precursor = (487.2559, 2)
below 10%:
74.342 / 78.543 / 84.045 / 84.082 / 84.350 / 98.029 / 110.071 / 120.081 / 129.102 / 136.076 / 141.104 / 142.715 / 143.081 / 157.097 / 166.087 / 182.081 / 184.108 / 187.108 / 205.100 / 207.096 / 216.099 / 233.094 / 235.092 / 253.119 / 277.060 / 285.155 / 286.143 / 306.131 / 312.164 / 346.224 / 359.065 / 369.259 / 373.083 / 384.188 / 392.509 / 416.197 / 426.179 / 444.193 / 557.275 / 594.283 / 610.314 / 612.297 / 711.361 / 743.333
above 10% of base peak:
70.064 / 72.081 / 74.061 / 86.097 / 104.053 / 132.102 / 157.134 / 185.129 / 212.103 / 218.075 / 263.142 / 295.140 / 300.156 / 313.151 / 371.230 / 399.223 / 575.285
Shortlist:
#1 ALDVPNTML (0.99)
Mods: none; Elemental formula: C42H72N10O14S; Theoretical neutral mass: 972.4950 Da; Precursor mass error: +2.3 ppm; Cleavages seen: 6 of 8; Taxon: Homo sapiens
Fragment matches: y1 132.102; y2 263.142; y5 575.285; b2 185.129; b3 300.156; b4 399.223; b6 610.314; b7 711.361; y5-H2O 557.275; a2 157.134; a4 371.230; internal PN-CO 184.108; internal TM-CO 205.100; internal PN 212.103; internal NT 216.099; internal TM 233.094; internal PNT-H2O 295.140; internal PNT 313.151; internal PNTM 444.193; immonium P 70.064; immonium V 72.081; immonium T 74.061; immonium L/I 86.097; immonium M 104.053

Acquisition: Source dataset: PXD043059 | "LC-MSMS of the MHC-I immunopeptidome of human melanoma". In terms of species, the sample is from Homo sapiens. Recorded for this sample: extract: MHC class I immunoprecipitated peptides. Note that the peptides were measured with no protease digestion. The instrument used was orbitrap.